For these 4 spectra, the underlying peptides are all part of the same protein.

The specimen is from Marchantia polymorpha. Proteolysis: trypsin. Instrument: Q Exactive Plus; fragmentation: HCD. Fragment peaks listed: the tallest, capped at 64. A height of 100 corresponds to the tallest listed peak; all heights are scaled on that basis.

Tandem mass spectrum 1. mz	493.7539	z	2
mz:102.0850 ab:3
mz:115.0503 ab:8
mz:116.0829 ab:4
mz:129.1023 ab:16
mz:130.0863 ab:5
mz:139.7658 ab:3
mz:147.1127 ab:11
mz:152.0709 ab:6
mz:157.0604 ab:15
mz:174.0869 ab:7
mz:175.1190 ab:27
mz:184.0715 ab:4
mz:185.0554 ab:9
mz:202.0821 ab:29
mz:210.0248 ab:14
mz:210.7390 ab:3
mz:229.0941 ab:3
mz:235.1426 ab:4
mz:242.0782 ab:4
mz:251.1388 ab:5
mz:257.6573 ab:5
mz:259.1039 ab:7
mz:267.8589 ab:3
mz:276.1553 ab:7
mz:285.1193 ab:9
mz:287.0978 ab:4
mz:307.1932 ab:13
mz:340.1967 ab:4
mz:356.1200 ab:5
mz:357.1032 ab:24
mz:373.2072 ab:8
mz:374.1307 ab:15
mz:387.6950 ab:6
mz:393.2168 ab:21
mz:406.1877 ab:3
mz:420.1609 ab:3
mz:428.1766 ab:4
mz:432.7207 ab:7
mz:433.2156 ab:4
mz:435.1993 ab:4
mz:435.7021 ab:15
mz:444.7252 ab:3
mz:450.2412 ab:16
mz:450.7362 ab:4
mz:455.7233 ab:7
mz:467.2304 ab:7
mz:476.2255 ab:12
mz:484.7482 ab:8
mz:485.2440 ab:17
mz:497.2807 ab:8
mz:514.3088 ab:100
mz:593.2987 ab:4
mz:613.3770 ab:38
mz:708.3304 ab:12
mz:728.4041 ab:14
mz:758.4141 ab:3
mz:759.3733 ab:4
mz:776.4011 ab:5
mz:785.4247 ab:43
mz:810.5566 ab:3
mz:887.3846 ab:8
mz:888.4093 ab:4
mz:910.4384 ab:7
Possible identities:
* SNGDVPNKR [0.99]
Marked peaks: y1 175.1190; y4 514.3088; y4++ 257.6573; y5 613.3770; y5++ 307.1932; y6 728.4041; y7 785.4247; y7++ 393.2168; y8++ 450.2412; b2 202.0821; b3 259.1039; b4 374.1307; y4-NH3 497.2807; b2-H2O 184.0715; b2-NH3 185.0554; b3-NH3 242.0782; b4-H2O 356.1200; b4-NH3 357.1032; a2 174.0869; prec-H2O++ 484.7482; prec-NH3++ 485.2440; internal NGD 287.0978; internal PNK 340.1967

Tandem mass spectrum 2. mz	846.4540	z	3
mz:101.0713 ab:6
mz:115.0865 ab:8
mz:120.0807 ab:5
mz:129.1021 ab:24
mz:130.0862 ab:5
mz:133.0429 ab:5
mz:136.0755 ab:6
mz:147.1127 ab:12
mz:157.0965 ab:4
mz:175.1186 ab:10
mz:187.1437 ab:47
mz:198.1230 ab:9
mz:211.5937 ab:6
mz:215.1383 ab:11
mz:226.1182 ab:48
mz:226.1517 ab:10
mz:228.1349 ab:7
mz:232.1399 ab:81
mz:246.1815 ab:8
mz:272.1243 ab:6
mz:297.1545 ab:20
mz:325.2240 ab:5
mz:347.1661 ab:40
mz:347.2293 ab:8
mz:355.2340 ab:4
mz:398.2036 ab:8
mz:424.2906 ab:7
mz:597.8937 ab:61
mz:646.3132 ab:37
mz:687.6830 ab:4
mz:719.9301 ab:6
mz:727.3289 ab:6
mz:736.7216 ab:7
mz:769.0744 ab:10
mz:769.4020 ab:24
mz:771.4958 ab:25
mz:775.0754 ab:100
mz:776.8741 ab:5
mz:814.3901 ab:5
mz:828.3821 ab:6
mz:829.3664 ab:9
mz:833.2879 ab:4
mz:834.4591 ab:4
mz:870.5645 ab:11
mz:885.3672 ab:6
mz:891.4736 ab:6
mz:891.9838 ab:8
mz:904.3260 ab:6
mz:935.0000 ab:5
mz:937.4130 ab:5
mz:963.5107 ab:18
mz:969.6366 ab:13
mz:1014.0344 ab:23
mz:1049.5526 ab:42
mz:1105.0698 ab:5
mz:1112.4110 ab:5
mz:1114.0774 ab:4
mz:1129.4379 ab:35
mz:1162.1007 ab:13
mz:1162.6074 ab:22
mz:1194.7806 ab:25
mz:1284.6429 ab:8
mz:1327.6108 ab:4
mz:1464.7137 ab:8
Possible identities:
* TIPQATGSNGGDEDPKVVPLTITVK [0.99]
Marked peaks: y1 147.1127; y2 246.1815; y3 347.2293; y7 771.4958; y8 870.5645; y9 969.6366; y11 1194.7806; y11++ 597.8937; y13++ 719.9301; y16++ 834.4591; y18++ 935.0000; y19++ 963.5107; y20++ 1014.0344; y21++ 1049.5526; y23++ 1162.1007; y23+++ 775.0754; b2 215.1383; y1-H2O 129.1021; y1-NH3 130.0862; y22-NH3++ 1105.0698; a2 187.1437; internal PQA 297.1545; internal PKV 325.2240; internal PQAT 398.2036; internal PKVV 424.2906; imm. Q 101.0713; y23++ isotope 1162.6074

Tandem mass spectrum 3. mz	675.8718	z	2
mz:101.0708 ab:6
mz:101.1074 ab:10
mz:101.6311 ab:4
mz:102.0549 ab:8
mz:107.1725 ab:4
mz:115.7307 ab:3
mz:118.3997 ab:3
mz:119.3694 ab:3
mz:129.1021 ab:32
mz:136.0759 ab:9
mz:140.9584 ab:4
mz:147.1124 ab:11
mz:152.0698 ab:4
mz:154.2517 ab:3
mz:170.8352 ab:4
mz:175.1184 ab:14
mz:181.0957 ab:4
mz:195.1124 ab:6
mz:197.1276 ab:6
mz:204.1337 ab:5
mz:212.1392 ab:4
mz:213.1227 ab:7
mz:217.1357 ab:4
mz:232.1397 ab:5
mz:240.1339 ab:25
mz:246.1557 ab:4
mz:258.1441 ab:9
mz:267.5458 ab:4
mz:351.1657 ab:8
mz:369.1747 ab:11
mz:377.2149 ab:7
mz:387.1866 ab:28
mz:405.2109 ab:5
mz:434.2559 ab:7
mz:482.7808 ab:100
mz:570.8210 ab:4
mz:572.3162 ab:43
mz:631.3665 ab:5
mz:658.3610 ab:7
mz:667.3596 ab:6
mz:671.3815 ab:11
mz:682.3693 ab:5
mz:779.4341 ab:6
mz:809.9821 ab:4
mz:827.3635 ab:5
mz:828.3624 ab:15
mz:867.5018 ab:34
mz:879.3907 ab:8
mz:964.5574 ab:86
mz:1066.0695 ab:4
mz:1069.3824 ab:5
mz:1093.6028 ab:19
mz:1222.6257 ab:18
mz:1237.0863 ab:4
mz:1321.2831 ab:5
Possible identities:
* KEEPPVVPQTAR [0.99]
Marked peaks: y1 175.1184; y2 246.1557; y5 572.3162; y6 671.3815; y8 867.5018; y8++ 434.2559; y9 964.5574; y9++ 482.7808; y10 1093.6028; b2 258.1441; b3 387.1866; b7 779.4341; y7-NH3++ 377.2149; b2-H2O 240.1339; b3-H2O 369.1747; a1 101.1074; prec-NH3++ 667.3596; internal PP 195.1124; internal PV 197.1276; imm. Q 101.0708; imm. E 102.0549

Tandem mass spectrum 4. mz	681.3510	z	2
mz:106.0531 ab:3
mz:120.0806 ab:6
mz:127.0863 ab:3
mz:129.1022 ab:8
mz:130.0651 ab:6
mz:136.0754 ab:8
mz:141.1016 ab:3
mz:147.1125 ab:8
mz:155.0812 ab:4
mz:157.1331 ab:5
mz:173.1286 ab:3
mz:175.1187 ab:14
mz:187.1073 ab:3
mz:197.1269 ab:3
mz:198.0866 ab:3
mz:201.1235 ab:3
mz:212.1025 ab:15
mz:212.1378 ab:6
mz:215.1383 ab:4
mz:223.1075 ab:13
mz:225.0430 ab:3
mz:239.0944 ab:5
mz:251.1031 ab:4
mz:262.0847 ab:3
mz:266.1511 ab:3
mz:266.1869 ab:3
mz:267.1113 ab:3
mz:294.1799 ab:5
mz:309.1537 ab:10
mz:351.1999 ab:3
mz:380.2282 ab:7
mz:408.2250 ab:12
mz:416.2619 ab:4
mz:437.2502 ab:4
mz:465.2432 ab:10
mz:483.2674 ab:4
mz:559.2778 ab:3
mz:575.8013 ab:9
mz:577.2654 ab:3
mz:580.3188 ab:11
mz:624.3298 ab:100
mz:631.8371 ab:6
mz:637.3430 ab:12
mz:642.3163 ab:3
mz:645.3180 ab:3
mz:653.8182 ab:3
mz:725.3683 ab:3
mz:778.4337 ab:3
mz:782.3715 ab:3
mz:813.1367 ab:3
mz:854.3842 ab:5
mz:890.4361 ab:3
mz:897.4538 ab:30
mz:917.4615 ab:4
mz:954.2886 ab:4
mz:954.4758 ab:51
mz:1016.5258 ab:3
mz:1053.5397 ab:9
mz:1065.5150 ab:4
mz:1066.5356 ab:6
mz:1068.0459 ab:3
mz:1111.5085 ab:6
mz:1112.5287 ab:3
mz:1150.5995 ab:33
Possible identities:
* GGPPVGPYGPPGPGR [0.99]
Marked peaks: y1 175.1187; y5 483.2674; y6 580.3188; y7 637.3430; y9 897.4538; y10 954.4758; y11 1053.5397; y12 1150.5995; y12++ 575.8013; y13++ 624.3298; b3 212.1025; b4 309.1537; b5 408.2250; b6 465.2432; b8 725.3683; b9 782.3715; a5 380.2282; a6 437.2502; internal GP-CO 127.0863; internal GP 155.0812; internal PV 197.1269; internal PPV 294.1799; internal GPPV 351.1999; imm. Y 136.0754

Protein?
BAT2 N-terminal domain-containing protein (AXG93_1487s1160, A0A176WN51).